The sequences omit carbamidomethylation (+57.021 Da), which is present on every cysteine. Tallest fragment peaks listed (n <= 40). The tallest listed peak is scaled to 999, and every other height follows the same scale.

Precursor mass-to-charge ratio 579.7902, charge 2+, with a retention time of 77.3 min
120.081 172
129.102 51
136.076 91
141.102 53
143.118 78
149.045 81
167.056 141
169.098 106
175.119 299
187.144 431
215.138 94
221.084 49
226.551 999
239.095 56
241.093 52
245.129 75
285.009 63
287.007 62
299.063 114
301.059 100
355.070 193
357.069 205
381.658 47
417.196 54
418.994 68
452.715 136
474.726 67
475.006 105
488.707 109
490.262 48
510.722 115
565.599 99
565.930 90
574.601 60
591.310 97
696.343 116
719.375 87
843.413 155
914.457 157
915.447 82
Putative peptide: FPAFWATYR
Assignment confidence: 99%
Elemental formula: C59H75N13O12 | Calculated mass: 1157.5658 Da | Matched intensity: 20% | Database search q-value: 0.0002 | From protein: Eukaryotic translation initiation factor 3 subunit K (FOMPIDRAFT_1058067, S8G1S3) | Neutral mass: 1157.566 Da | Order not fixed by the main ion series: F1-P2, W5-Y8
Marked peaks: 120.08 immonium F, 136.08 immonium Y, 175.12 y1, 245.13 b2, 696.34 y5, 843.41 y6, 914.46 y7

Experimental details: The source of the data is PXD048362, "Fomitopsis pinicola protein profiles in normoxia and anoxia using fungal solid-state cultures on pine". The sample was obtained from Fomitopsis pinicola. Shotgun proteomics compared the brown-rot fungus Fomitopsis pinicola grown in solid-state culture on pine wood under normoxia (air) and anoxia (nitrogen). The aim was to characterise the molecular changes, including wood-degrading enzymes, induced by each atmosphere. For digestion, trypsin was used. Acquisition instrument: Orbitrap Exploris 480.